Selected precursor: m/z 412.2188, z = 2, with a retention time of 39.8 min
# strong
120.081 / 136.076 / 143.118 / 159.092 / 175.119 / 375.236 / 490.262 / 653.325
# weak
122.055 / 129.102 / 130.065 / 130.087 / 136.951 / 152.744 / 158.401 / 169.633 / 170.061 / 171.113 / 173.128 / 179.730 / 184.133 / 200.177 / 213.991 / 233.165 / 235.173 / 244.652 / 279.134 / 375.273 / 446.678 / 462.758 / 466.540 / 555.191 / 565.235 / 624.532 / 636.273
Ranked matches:
* GIYDSLR (highly likely, 95%)
Mods: none; Elemental formula: C36H58N10O12; Calculated monoisotopic mass: 822.4236 Da; Error: -0.6 ppm; Cleavages seen: 4 of 6; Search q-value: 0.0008; Measured neutral mass: 822.423 Da; Residues the ladder does not order: G1-I2, S5-L6
Peak assignments:
175.119,y1+
375.236,y3+
490.262,y4+
653.325,y5+
171.113,b2+
143.118,a2+
136.076,immonium Y

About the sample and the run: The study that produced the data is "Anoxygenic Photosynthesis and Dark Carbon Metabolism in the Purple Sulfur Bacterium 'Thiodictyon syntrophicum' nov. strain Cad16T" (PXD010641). Organism: Candidatus Thiodictyon syntrophicum str. Cad16. Digest: trypsin. Data were collected with HCD fragmentation on Q Exactive.